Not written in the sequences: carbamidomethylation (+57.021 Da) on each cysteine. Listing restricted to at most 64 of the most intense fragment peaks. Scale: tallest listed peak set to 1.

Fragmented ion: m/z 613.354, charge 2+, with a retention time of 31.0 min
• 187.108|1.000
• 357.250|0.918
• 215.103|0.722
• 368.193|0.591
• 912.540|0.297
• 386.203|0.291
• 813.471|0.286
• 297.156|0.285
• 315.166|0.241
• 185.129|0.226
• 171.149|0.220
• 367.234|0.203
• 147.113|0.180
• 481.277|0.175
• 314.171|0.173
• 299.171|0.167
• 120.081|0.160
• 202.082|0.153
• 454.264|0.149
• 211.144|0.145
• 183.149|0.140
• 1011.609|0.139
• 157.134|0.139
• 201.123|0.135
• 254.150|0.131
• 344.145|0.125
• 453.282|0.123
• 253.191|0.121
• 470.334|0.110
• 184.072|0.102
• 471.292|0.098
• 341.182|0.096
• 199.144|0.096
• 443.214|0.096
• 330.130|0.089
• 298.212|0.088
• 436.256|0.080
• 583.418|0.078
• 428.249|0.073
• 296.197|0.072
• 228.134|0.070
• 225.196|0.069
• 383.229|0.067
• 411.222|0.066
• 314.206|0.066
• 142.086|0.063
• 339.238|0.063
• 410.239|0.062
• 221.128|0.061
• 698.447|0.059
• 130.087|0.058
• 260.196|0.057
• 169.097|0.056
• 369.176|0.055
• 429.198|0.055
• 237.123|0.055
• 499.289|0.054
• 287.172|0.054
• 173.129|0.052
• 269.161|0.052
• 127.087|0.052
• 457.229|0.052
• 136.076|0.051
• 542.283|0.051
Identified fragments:
ion	m/z
y1-NH3	130.09
y1	147.11
internal VV-CO	171.15
internal LP-CO	183.15
a2	187.11
internal VV	199.14
internal LP	211.14
b2	215.10
y2	260.20
internal VVV	298.21
b3	314.17
internal VDD	330.13
y3-H2O	339.24
internal DDL	344.15
y3	357.25
internal VVDD	429.20
internal VDDL	443.21
internal DDLL	457.23
y4	470.33
y5	583.42
y6	698.45
y7	813.47
y8	912.54
y9	1011.61
Proposed peptides:
1. DVVVDDLLPIK (prob. 0.99)
Mods: none

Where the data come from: The sample was obtained from Homo sapiens. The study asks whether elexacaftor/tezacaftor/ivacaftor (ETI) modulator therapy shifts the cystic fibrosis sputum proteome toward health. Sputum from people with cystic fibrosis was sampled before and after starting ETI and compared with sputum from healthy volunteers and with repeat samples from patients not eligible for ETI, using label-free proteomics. Digestion was done with trypsin. Tandem mass spectra were obtained on Q Exactive HF.